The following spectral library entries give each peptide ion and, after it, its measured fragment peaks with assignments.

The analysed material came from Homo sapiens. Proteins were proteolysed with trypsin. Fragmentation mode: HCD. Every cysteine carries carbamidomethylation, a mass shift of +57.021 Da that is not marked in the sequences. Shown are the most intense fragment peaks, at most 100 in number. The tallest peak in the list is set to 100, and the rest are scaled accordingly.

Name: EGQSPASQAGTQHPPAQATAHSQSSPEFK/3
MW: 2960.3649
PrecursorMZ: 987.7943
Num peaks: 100
129.066 12 internal AG
129.102 9 y1-H2O
147.113 10 y1
169.061 18 b2-H2O
169.097 8 internal PA
171.076 11
185.092 8 internal SP
186.087 21 internal GQ
198.087 11 internal QS-H2O
199.071 15
216.098 16 internal QS
238.119 8 internal SPA-H2O
256.129 20 internal SPA
269.124 8
287.135 11 a3
294.181 40 y2
297.119 61 b3-H2O
315.129 45 b3
331.197 10
339.130 12
356.156 16
366.140 24
366.177 11
367.124 14
374.169 10 a4
384.151 34 b4-H2O
384.186 15 internal QSPA
396.200 7
402.160 20 b4
424.194 12 internal GTQH
455.225 13 y8^2
463.192 9
464.175 9
468.255 8
481.204 8 b5-H2O
495.229 15
520.276 53 y4
523.748 12 y9^2
552.239 12 b6-H2O
607.306 21 y5
639.273 8 b7-H2O
682.326 7
694.340 21 y6
710.320 9
723.340 11
774.380 8
793.382 9 y15^2
793.889 11 y15^2 iso1
798.382 9
822.394 9 y7
832.902 11 y16-H2O^2
841.909 99 y16^2
848.404 15
850.413 12
854.073 26
860.399 9
878.409 39
883.086 15 y26^3
902.438 8
909.429 27 y8
910.434 27 y17^2
945.496 12
955.975 10
965.442 15
965.956 9 y18-NH3^2
975.467 10
1046.487 28 y9
1053.504 36 y20^2
1080.510 9 y21-NH3^2
1089.018 30 y21^2
1117.523 9 y10
1131.499 10
1134.025 11
1144.538 13 y22-NH3^2
1153.043 7 y22^2
1163.544 14
1188.045 8 y23-NH3^2
1196.568 30 y23^2
1208.064 13
1218.577 15 y11
1232.089 20 y24^2
1260.535 10
1261.552 14 b13-H2O
1271.615 15 y12-H2O
1279.552 11 b13
1280.611 88 y25^2
1289.605 13 y12
1315.622 10 y26-NH3^2
1316.105 8
1324.121 11 y26^2
1324.634 26 y26^2 iso1
1390.637 8
1417.668 10 y13
1506.674 11
1536.698 9
1554.723 7
1585.753 18 y15
1664.800 11 y16-H2O
1682.811 100 y16
1820.886 9
Confidence: very strong

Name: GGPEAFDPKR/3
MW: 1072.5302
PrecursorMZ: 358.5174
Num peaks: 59
115.051 5 b2
120.081 2 F immonium
129.103 2
155.082 1 internal GP
175.119 5 y1
185.165 14
192.124 1 y3-NH3^2
199.108 4 internal PE-CO
199.181 1
200.637 100 y3^2
212.103 1 b3
213.160 6
215.140 1
226.155 1 internal PK
227.103 8 internal PE
262.141 2
265.191 2
273.660 3
284.011 2
298.140 6 internal PEA
303.215 8 y2
320.504 25 y8^3
323.233 1
331.685 3 y5^2
339.511 3 y9^3
367.204 6 y6^2
372.189 1
381.697 5
390.199 1
396.853 3
400.268 11 y3
412.184 2 b5
413.167 2
416.226 1
422.720 5 y7-H2O^2
431.232 4
431.727 7 y7^2
440.552 5
443.928 2
445.209 1 internal PEAF
462.242 1
462.751 2
471.761 1
473.739 2
480.252 19 y8^2
486.748 2
495.258 2
503.284 22
515.293 2 y4
539.260 5
542.225 2
544.796 3
560.236 25 internal PEAFD
602.355 6
603.782 4
617.255 1
662.362 2 y5
733.402 4 y6
862.444 2 y7
Confidence: very strong

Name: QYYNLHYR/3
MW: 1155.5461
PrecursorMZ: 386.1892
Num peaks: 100
110.071 15 H immonium
112.087 2 R-NH3 immonium
114.103 3
116.071 3
119.049 4
120.081 4
128.107 3
129.103 10
130.087 6
136.076 100 Y immonium
143.118 3
147.045 3
147.113 5
153.066 2
155.118 2
157.134 4
158.093 7 y1-NH3
166.062 2
173.129 3
175.119 100 y1
183.113 3
183.150 5
200.140 5
201.124 3
202.087 5
211.108 2
211.144 5
223.156 2 internal LH-CO
225.099 10
233.092 4
238.125 16 y3^2
243.117 2
245.125 2
246.124 11
247.108 25
251.151 4 internal LH
255.146 11
261.088 3
262.151 7
271.177 3
272.136 2
272.172 8
274.119 10 b2-H2O
275.104 2 b2-NH3
278.114 7 internal YN
288.203 2
294.666 6 y4^2
298.188 2
299.139 4
299.659 7
301.131 3 internal HY
303.145 2
321.156 4 y2-NH3
323.255 5
328.204 3
334.661 4
338.183 34 y2
343.174 4 y5-NH3^2
348.168 3
349.235 11
351.166 2
351.688 8 y5^2
367.246 11
368.194 2
368.230 15
374.511 2
375.236 6
380.187 8 precursor-H2O^3
388.163 4
424.706 6 y6-NH3^2
425.256 2
433.219 6 y6^2
437.183 7 b3-H2O
440.204 2
441.221 3
454.747 2
458.216 4 y3-NH3
475.242 33 y3
485.224 4
490.261 3
496.292 4
505.269 2
523.229 2
540.288 3
540.790 3
551.226 12 b4-H2O
570.265 2
572.282 3
588.325 15 y4
597.335 2
598.309 4
600.275 2
633.361 2
653.327 4
664.306 2 b5-H2O
685.340 4 y5-NH3
702.369 20 y5
713.336 7
766.410 7
865.428 3 y6
Confidence: very strong

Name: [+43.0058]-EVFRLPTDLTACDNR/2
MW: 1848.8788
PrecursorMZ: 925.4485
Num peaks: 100
120.081 13 F immonium
129.102 34
133.043 4 C(cam) immonium
136.076 6
147.113 5
158.092 4 y1-NH3
169.134 3
173.056 13 b1
175.119 26 y1
185.165 6
197.128 5
201.123 7 internal DL-CO
213.069 13
213.160 6
227.103 3
229.118 3 internal DL
240.098 8
241.064 5
244.129 3 a2
244.165 3
255.097 4
255.109 3
258.109 7
262.155 3
272.124 19 b2
272.136 12 y2-NH3
287.150 14
288.203 20
289.162 100 y2
297.156 3
310.176 3
329.182 3
357.177 11
369.159 3
381.213 4
386.219 12
402.165 4
404.189 3 y3
419.192 4 b3
427.218 3 internal LPTD
428.213 7
452.287 4
530.166 4
532.288 4
537.284 4
547.193 5 y4-NH3
558.267 5 b4-NH3
564.219 3 y4
565.280 5
575.293 21 b4
581.761 3 y10^2
634.298 3
635.256 5 y5
651.826 4
660.383 5 a5
665.822 3
671.352 3 b5-NH3
688.374 8 b5
735.344 9
736.302 5 y6
785.426 3 b6
820.433 5
829.459 3
834.413 6
839.422 17 y14^2
849.388 56 y7
879.941 4
894.938 15
903.435 8
903.943 70
907.927 4
916.440 7 precursor-H2O^2
916.934 74 precursor-NH3^2
928.940 4
935.454 4
947.497 7
958.499 10
964.414 4 y8
984.479 10 b8-NH3
1001.504 46 b8
1062.524 8
1065.456 3 y9
1114.591 4 b9
1145.492 3 y10-NH3
1162.515 48 y10
1215.640 4 b10
1258.690 3
1275.601 17 y11
1286.677 4 b11
1295.603 4
1323.700 4
1332.655 11
1414.673 3 y12-NH3
1446.740 4
1493.800 3
1518.727 9
1525.693 3
1544.705 11 b13-NH3
1561.731 30 b13
1719.811 5
Confidence: very strong

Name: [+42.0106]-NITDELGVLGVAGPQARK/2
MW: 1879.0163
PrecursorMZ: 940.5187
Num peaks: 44
122.394 8
140.851 9
166.924 9
175.999 10
201.673 9
204.876 9
242.149 42 a2
252.135 18 b2-H2O
270.144 24 b2
346.123 15 internal TDE
371.195 11 b3
425.617 9
440.388 10
468.909 10
486.229 10 b4
511.513 13
597.268 10
598.153 9
615.260 41 b5
656.391 20 y6
727.432 23 y7
728.924 11
740.482 11
767.368 10 b7-H2O
785.384 22
826.501 15 y8
833.533 11
883.508 53 y9
884.286 10
919.884 10
973.083 11
995.977 13
996.593 51 y10
1038.616 10
1095.691 25
1152.685 100 y12
1265.816 35
1382.324 11
1397.932 15
1452.316 13
1473.901 11
1494.946 9
1509.891 36
1610.962 67
Confidence: very strong